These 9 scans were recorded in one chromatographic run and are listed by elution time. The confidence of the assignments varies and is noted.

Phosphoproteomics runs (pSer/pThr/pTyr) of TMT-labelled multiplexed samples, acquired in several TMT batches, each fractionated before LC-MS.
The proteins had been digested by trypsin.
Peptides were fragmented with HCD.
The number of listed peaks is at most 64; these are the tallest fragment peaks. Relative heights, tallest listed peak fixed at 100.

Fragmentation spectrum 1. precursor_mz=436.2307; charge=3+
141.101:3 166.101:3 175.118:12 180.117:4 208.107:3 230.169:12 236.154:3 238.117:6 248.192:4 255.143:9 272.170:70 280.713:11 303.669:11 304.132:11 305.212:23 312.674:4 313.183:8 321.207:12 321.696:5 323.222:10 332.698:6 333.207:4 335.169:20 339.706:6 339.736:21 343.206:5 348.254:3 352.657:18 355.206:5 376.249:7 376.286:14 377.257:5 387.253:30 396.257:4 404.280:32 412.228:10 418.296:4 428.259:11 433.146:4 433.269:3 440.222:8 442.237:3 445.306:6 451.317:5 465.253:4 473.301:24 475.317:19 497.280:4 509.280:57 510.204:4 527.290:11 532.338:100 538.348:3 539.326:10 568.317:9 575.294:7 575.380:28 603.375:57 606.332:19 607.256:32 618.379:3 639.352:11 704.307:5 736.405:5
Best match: [TMTpro]-VAGAPPGT[Phospho]PR (almost certain)
Bonds covered: 8 of 9
Order not shown by the fragments: G7-T8
Annotated peaks: 175.118 [y1]; 255.143 [y2-17]; 272.170 [y2]; 303.669 [y6-98(2+)]; 304.132 [y5(2+)]; 305.212 [whole tag]; 352.657 [y6(2+)]; 355.206 [y3-98]; 376.286 [a1]; 404.280 [b1]; 412.228 [y4-98]; 433.146 [int PPGT[Phospho]]; 475.317 [b2]; 509.280 [y5-98]; 510.204 [y4]; 532.338 [b3]; 575.380 [a4]; 603.375 [b4]; 606.332 [y6-98]; 607.256 [y5]; 704.307 [y6]

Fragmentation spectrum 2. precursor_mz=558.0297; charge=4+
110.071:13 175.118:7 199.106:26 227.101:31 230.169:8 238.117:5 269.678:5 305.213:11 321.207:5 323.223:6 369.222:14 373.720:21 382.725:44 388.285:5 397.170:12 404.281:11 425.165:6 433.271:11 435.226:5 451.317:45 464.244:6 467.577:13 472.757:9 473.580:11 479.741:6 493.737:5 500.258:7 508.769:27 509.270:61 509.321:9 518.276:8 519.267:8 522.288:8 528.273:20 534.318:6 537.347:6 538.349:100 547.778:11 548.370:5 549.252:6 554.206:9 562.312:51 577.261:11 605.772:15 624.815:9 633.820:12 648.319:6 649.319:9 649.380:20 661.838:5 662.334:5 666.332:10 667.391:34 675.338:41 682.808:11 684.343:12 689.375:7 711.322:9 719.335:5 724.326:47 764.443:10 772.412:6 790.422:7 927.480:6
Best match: [TMTpro]-VS[Phospho]SETHQGPGTPESK[TMTpro] (about even); [TMTpro]-VSS[Phospho]ETHQGPGTPESK[TMTpro] (less likely); [TMTpro]-VSSET[Phospho]HQGPGTPESK[TMTpro] (less likely)
Same sequence; the site is what is uncertain.
Annotated peaks for the first candidate: 110.071 [imm. H]; 199.106 [int TP]; 227.101 [int PE]; 269.678 [y2(2+)]; 305.213 [whole tag]; 373.720 [y4-18(2+)]; 382.725 [y4(2+)]; 404.281 [b1]; 451.317 [y1]; 464.244 [b6-98(2+)]; 528.273 [b7-98(2+)]; 538.349 [y2]; 577.261 [b7(2+)]; 605.772 [b8(2+)]; 633.820 [b10-98(2+)]; 649.380 [y3-18]; 667.391 [y3]; 682.808 [b10(2+)]; 684.343 [b11-98(2+)]; 689.375 [b4-98]; 724.326 [b11-18(2+)]; 764.443 [y4]; 790.422 [b5-98]; 927.480 [b6-98]

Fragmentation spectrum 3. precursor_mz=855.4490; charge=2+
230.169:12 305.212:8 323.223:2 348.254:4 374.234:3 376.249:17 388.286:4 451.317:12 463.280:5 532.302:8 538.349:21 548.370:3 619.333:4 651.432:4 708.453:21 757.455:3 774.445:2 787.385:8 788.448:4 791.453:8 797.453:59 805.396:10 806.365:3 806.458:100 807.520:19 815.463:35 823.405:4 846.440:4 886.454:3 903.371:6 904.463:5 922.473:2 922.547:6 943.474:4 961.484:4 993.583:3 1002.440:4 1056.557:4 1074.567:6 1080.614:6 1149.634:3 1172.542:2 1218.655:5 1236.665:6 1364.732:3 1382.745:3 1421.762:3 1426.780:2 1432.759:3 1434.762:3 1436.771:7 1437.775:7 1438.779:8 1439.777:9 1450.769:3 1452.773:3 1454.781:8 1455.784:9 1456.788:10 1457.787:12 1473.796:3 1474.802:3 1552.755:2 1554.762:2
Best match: [TMTpro]-ASS[Phospho]SADVGISK[TMTpro] (highly likely)
Bonds covered: 10 of 10
Order not shown by the fragments: none
Annotated peaks: 305.212 [whole tag]; 348.254 [a1]; 376.249 [b1]; 451.317 [y1]; 463.280 [b2]; 532.302 [b3-98]; 538.349 [y2]; 619.333 [b4-98]; 651.432 [y3]; 708.453 [y4]; 805.396 [b6-98]; 806.458 [prec-98(2+)]; 807.520 [y5]; 846.440 [prec-18(2+)]; 903.371 [b6]; 904.463 [b7-98]; 922.547 [y6]; 961.484 [b8-98]; 993.583 [y7]; 1002.440 [b7]; 1074.567 [b9-98]; 1080.614 [y8]; 1149.634 [y9-98]; 1172.542 [b9]; 1236.665 [y10-98]

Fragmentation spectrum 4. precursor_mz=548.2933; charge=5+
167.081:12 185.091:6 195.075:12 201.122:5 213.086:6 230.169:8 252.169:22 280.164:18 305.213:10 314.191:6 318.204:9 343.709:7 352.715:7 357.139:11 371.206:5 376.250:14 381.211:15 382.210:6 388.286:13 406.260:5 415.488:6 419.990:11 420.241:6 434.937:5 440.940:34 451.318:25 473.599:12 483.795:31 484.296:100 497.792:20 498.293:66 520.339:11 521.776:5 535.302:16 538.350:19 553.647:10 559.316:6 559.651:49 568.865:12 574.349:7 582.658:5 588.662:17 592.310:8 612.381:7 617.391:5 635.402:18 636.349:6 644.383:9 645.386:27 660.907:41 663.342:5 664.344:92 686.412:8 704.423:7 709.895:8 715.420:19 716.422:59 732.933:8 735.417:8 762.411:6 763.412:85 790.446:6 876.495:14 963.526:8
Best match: [TMTpro]-TEEVLSPDGSPSK[TMTpro]S[Phospho]PSK[TMTpro] (almost certain)
Bonds covered: 10 of 16
Order not shown by the fragments: P7-S10, P11-S14
Annotated peaks: 305.213 [whole tag]; 318.204 [y3(2+)]; 352.715 [y4-98(2+)]; 357.139 [int SPDG]; 406.260 [b1]; 451.318 [y1]; 473.599 [y7(3+)]; 520.339 [y2-18]; 535.302 [b2]; 538.350 [y2]; 568.865 [y5-98(2+)]; 592.310 [y11(3+)]; 612.381 [y6-98(2+)]; 617.391 [y3-18]; 635.402 [y3]; 636.349 [a3]; 660.907 [y7-98(2+)]; 664.344 [b3]; 704.423 [y4-98]; 709.895 [y7(2+)]; 732.933 [y9-98(2+)]; 735.417 [a4]; 763.412 [b4]; 790.446 [y10-98(2+)]; 876.495 [b5]; 963.526 [b6]

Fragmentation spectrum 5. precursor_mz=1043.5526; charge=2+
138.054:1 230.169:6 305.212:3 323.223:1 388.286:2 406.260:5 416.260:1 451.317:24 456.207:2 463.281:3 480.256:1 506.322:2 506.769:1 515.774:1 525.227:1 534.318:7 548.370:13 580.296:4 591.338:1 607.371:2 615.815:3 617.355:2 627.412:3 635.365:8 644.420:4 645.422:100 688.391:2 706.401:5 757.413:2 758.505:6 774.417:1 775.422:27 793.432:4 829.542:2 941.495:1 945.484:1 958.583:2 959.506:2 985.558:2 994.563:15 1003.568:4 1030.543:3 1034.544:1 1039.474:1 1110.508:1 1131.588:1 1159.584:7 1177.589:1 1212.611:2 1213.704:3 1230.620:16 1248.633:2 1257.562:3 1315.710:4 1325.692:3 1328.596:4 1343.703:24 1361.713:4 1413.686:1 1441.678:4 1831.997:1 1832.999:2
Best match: [TMTpro]-TGATAS[Phospho]PSAEALPPK[TMTpro] (highly likely)
Bonds covered: 12 of 14
Order not shown by the fragments: P7-A9
Annotated peaks: 305.212 [whole tag]; 406.260 [b1]; 451.317 [y1]; 456.207 [int PSAEA]; 463.281 [b2]; 506.322 [a3]; 534.318 [b3]; 548.370 [y2]; 607.371 [a4]; 617.355 [b4-18]; 627.412 [y3-18]; 635.365 [b4]; 645.422 [y3]; 688.391 [b5-18]; 706.401 [b5]; 758.505 [y4]; 775.422 [b6-98]; 829.542 [y5]; 958.583 [y6]; 959.506 [b8-98]; 994.563 [prec-98(2+)]; 1030.543 [b9-98]; 1034.544 [prec-18(2+)]; 1039.474 [b8-18]; 1110.508 [b9-18]; 1159.584 [b10-98]; 1213.704 [y9]; 1230.620 [b11-98]; 1257.562 [b10]; 1328.596 [b11]; 1343.703 [b12-98]; 1413.686 [a12]; 1441.678 [b12]

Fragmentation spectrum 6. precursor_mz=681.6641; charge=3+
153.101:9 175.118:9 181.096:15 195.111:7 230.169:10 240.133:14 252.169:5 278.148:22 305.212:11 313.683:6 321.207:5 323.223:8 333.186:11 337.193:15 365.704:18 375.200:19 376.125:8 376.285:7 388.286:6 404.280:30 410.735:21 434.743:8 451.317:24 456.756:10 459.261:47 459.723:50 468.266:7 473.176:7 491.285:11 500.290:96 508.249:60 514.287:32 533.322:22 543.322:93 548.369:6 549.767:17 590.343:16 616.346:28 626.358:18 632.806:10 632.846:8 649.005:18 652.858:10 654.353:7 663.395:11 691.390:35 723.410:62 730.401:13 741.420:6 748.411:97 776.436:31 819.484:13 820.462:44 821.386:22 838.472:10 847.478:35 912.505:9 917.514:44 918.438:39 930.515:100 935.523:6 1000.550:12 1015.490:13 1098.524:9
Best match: [TMTpro]-VQ[Deamidated]GT[Phospho]GVTPPPT[Phospho]PLGTR (more likely than not)
Annotated peaks: 175.118 [y1]; 195.111 [int PP]; 305.212 [whole tag]; 313.683 [y6-98(2+)]; 333.186 [y3]; 376.125 [int PPT[Phospho]]; 376.285 [a1]; 404.280 [b1]; 410.735 [y8-98(2+)]; 459.261 [y9-98(2+)]; 459.723 [y8(2+)]; 473.176 [int PPPT[Phospho]]; 508.249 [y9(2+)]; 533.322 [b2]; 543.322 [y5]; 549.767 [y10-18(2+)]; 590.343 [b3]; 626.358 [y6-98]; 649.005 [prec-98(3+)]; 723.410 [y7-98]; 730.401 [b5-98]; 820.462 [y8-98]; 821.386 [y7]; 917.514 [y9-98]; 918.438 [y8]; 930.515 [b7-98]; 1015.490 [y9]; 1098.524 [y10-18]

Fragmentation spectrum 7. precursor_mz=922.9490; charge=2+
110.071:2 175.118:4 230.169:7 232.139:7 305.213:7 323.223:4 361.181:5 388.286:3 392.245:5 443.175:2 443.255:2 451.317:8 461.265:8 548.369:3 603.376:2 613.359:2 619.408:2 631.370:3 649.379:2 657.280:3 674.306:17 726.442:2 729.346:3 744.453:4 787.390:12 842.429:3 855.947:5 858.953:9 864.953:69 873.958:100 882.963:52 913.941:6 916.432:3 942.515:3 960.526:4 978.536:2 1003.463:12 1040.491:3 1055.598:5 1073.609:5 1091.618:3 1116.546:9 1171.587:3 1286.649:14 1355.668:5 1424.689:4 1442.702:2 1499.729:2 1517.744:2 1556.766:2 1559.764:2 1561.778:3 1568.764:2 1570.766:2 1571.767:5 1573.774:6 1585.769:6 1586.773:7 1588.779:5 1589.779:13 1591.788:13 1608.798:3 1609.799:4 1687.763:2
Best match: [TMTpro]-SS[Phospho]GLISELPSEEGR (almost certain)
Bonds covered: 11 of 13
Order not shown by the fragments: G3-L4, P9-S10
Annotated peaks: 175.118 [y1]; 232.139 [y2]; 305.213 [whole tag]; 361.181 [y3]; 392.245 [b1]; 443.175 [int PSEE]; 461.265 [b2-98]; 631.370 [b4-98]; 657.280 [y6-17]; 674.306 [y6]; 729.346 [b4]; 744.453 [b5-98]; 787.390 [y7]; 842.429 [b5]; 873.958 [prec-98(2+)]; 913.941 [prec-18(2+)]; 916.432 [y8]; 960.526 [b7-98]; 1003.463 [y9]; 1040.491 [b7-18]; 1073.609 [b8-98]; 1116.546 [y10]; 1171.587 [b8]; 1286.649 [y12]; 1355.668 [b10]

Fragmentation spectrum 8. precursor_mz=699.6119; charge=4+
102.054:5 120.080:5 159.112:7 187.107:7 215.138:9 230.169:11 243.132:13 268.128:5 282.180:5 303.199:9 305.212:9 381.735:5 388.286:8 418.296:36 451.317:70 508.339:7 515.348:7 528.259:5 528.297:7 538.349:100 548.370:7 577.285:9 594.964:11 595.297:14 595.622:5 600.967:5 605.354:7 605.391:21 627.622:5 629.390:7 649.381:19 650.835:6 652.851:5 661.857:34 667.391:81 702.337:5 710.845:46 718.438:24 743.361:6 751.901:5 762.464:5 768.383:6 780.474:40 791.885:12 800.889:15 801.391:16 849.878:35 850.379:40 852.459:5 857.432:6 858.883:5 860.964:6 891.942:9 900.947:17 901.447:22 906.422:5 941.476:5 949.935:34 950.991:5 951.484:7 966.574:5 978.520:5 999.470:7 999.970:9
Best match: [TMTpro]-LPNNS[Phospho]SRPST[Phospho]PTISVLESK[TMTpro] (about even); [TMTpro]-LPNNSS[Phospho]RPST[Phospho]PTISVLESK[TMTpro] (less likely); [TMTpro]-LPNNS[Phospho]SRPS[Phospho]TPTISVLESK[TMTpro] (less likely); [TMTpro]-LPNNSS[Phospho]RPS[Phospho]TPTISVLESK[TMTpro] (less likely)
Same sequence; the site is what is uncertain.
Annotated peaks for the first candidate: 102.054 [imm. E]; 159.112 [int SV-28]; 187.107 [int SV]; 215.138 [int TI]; 243.132 [int LE]; 305.212 [whole tag]; 381.735 [y4-18(2+)]; 418.296 [b1]; 451.317 [y1]; 515.348 [b2]; 528.297 [b7-98(2+)]; 538.349 [y2]; 577.285 [b7(2+)]; 629.390 [b3]; 649.381 [y3-18]; 667.391 [y3]; 710.845 [b10-98(2+)]; 762.464 [y4-18]; 780.474 [y4]; 849.878 [b12-18(2+)]; 850.379 [b12-18(2+) isotope]; 858.883 [b12(2+)]; 906.422 [b13-18(2+)]; 949.935 [b14-18(2+)]; 966.574 [y6]; 999.470 [b15-18(2+)]; 999.970 [b15-17(2+)]

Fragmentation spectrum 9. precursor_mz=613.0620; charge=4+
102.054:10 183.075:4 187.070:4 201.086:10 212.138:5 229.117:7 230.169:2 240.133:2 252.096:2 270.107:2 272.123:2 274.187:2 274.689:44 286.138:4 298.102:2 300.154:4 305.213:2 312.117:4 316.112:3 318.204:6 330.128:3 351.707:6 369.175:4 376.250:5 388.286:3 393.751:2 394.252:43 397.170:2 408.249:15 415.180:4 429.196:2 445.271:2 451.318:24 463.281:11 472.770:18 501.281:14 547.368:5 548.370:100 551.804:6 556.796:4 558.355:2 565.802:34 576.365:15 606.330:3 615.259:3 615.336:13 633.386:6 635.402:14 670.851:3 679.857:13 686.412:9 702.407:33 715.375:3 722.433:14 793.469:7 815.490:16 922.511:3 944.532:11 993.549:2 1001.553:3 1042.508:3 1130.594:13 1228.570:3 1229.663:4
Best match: [TMTpro]-ASLGS[Phospho]LEGEVEAEASSPK[TMTpro] (almost certain)
Bonds covered: 13 of 17
Order not shown by the fragments: S5-E7, G8-E9, V10-E11
Annotated peaks: 102.054 [imm. E]; 183.075 [int EA-18]; 187.070 [int EG]; 201.086 [int EA]; 229.117 [int EV]; 272.123 [int AEA]; 274.689 [y2(2+)]; 286.138 [int GEV]; 298.102 [int EGE-18]; 300.154 [int LEG]; 305.213 [whole tag]; 312.117 [int EAE-18]; 316.112 [int EGE]; 318.204 [y3(2+)]; 330.128 [int EAE]; 376.250 [b1]; 415.180 [int EGEV]; 429.196 [int LEGE]; 445.271 [b2-18]; 451.318 [y1]; 463.281 [b2]; 548.370 [y2]; 558.355 [b3-18]; 576.365 [b3]; 633.386 [b4]; 635.402 [y3]; 702.407 [b5-98]; 722.433 [y4]; 793.469 [y5]; 815.490 [b6-98]; 922.511 [y6]; 944.532 [b7-98]; 993.549 [y7]; 1001.553 [b8-98]; 1042.508 [b7]; 1130.594 [b9-98]; 1228.570 [b9]; 1229.663 [b10-98]